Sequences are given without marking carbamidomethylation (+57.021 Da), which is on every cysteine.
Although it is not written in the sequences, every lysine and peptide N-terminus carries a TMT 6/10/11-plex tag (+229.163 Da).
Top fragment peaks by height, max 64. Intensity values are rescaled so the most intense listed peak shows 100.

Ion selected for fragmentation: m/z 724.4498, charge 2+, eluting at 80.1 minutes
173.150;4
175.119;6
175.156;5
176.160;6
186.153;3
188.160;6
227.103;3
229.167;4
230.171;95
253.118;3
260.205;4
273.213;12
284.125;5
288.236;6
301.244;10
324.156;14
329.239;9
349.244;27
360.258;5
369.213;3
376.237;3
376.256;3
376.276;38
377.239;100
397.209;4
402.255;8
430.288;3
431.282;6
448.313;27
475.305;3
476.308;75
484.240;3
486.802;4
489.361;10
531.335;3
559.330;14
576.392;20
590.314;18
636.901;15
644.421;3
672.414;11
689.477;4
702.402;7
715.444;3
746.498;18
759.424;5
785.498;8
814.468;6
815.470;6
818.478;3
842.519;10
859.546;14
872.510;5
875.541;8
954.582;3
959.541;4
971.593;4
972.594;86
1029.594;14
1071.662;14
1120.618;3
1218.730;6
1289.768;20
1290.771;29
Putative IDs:
  FVPEGLSLK (prob. 99%)
Mods: only the fixed ones
Matched intensity: 65%
Cleavages seen: 8 of 8
Organism: Synechococcus elongatus
Measured neutral mass: 1446.885 Da
Residues the ladder does not order: none
Fragment assignments: 376.276 (y1); 489.361 (y2); 576.392 (y3); 689.477 (y4); 746.498 (y5); 875.541 (y6); 972.594 (y7); 486.802 (y7^2); 1071.662 (y8); 377.239 (b1); 476.308 (b2); 702.402 (b4); 759.424 (b5); 872.510 (b6); 959.541 (b7); 954.582 (y7-H2O); 349.244 (a1); 448.313 (a2); 715.444 (precursor-H2O^2); 227.103 (int(PE)); 284.125 (int(PEG)); 397.209 (int(PEGL)); 484.240 (int(PEGLS)); 230.171 (tag ion)

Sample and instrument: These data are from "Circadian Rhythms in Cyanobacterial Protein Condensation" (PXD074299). The specimen is from Synechococcus elongatus PCC 7942 = FACHB-805. Sample details: strain: PCC 7942; time: dusk; extract: soluble supernatant fraction. Digest: trypsin. The instrument in this experiment was Orbitrap Fusion Lumos; ions were fragmented by HCD.